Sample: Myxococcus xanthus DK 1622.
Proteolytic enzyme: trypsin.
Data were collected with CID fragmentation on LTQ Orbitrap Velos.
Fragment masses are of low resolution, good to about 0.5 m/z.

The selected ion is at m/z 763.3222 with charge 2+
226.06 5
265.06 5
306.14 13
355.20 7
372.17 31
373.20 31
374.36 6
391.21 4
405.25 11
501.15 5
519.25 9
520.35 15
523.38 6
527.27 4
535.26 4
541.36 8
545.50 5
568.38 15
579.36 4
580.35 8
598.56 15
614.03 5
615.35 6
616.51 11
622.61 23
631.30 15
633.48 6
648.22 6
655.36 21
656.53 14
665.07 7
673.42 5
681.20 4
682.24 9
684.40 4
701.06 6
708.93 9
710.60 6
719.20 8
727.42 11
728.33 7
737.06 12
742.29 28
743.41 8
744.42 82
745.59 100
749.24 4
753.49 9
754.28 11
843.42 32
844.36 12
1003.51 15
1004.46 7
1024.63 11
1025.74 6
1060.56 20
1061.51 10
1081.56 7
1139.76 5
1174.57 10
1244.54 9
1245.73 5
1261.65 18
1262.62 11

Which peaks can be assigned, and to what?
306.14 = y2 +MR, 405.25 = y3 +V, 568.38 = y4 +Y, 655.36 = y5 +S, 742.29 = y6 +S, 372.17 = y6^2, 843.42 = y7 +T, 1003.51 = y8 +C[Carbamidomethyl], 1060.56 = y9 +G, 1174.57 = y10 +N, 1261.65 = y11 +S, 631.30 = y11^2, 682.24 = y12^2 +T, 265.06 = b2 +YT, 523.38 = b5 +SNG, 1244.54 = y11-NH3, 754.28 = p-H2O^2, 743.41 = y6 iso1, 844.36 = y7 iso1, 1004.46 = y8 iso1, 1061.51 = y9 iso1, 1245.73 = y11-NH3 iso1, 1262.62 = y11 iso1

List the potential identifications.
YTSNGC[Carbamidomethyl]TSSYVMR (confidence 99%)

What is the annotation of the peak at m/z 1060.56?
m/z 1060.56 is labelled y9, which refers to the last 9 residues (GCTSSYVMR), charge 1+.

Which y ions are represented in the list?
y2, y3, y4, y5, y6, y7, y8, y9, y10, y11 and y12.

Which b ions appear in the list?
b2 and b5.